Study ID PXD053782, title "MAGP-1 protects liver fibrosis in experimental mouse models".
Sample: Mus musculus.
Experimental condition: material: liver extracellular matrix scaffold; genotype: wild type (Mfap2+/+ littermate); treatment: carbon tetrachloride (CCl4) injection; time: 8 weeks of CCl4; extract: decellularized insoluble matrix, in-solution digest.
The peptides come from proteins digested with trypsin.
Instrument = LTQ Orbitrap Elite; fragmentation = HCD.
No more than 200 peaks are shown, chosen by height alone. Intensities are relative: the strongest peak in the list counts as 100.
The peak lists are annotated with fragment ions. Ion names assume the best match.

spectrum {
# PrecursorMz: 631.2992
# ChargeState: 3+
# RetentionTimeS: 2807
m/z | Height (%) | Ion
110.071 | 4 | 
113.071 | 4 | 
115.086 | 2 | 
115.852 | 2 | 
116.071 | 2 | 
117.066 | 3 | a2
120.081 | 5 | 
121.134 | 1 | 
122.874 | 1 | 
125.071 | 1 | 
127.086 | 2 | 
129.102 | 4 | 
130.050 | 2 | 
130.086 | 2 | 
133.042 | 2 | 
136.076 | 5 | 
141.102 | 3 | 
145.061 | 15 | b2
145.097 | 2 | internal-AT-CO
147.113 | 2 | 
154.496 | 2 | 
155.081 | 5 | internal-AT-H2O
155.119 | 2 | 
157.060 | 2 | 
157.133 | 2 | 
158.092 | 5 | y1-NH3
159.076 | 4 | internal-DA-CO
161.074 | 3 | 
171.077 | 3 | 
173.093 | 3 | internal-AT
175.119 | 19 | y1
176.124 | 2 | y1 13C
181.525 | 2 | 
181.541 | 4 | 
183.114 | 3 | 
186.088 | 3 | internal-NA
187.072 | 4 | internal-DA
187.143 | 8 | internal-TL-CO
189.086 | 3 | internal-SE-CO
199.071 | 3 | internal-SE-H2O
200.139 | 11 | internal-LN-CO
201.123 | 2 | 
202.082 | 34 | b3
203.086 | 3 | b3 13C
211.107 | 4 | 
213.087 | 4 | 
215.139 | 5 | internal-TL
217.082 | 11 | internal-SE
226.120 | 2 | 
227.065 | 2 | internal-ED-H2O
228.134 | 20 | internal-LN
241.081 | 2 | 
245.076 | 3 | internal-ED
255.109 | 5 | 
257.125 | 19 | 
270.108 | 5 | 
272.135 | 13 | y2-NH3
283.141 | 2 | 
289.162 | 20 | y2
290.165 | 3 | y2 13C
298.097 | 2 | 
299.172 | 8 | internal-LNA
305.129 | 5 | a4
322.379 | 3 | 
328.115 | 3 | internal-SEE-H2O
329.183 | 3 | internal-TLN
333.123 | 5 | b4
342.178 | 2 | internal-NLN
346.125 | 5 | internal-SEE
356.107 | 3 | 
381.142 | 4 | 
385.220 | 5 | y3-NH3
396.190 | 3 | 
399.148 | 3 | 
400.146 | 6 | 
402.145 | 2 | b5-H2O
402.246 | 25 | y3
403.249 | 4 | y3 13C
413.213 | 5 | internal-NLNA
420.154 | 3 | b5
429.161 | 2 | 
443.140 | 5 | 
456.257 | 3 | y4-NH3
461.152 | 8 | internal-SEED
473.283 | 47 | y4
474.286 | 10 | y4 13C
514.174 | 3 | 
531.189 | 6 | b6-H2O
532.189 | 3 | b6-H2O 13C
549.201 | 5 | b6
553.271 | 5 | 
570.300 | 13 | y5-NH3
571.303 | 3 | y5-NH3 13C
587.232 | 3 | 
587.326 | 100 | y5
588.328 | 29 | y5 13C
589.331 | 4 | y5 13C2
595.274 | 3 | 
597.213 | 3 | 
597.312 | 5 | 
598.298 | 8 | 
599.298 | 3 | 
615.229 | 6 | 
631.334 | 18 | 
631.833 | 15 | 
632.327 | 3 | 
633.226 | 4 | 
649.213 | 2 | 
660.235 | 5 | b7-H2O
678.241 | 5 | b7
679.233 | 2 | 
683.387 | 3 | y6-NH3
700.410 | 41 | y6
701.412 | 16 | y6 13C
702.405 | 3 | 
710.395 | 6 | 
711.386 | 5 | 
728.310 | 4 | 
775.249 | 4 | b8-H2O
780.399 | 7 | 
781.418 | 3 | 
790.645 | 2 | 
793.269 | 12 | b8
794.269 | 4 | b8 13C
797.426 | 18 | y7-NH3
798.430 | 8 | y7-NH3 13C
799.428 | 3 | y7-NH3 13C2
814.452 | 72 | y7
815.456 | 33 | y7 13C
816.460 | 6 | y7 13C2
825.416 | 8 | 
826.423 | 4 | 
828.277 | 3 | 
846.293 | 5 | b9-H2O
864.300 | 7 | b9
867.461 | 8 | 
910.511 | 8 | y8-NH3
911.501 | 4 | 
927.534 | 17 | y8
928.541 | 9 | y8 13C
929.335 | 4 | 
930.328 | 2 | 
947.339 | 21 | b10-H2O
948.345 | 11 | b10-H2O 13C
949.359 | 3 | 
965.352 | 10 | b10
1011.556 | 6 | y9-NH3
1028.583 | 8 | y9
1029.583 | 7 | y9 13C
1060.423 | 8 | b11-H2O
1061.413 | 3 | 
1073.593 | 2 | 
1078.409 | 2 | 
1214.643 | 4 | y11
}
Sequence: SGGMSEEDATLNLNAINR
Conf.: very high
Lower-ranked matches: none
Mods: none | Error: +0.9 ppm | Intensity explained: 74% | Backbone bonds with an ion: 16 of 17 | Protein match: Fructose-bisphosphate aldolase B (Aldob, Q91Y97) | Location: 272-289 | Organism: Mus musculus | Specificity: one end was not made by the enzyme | Order not shown by the fragments: S1-G2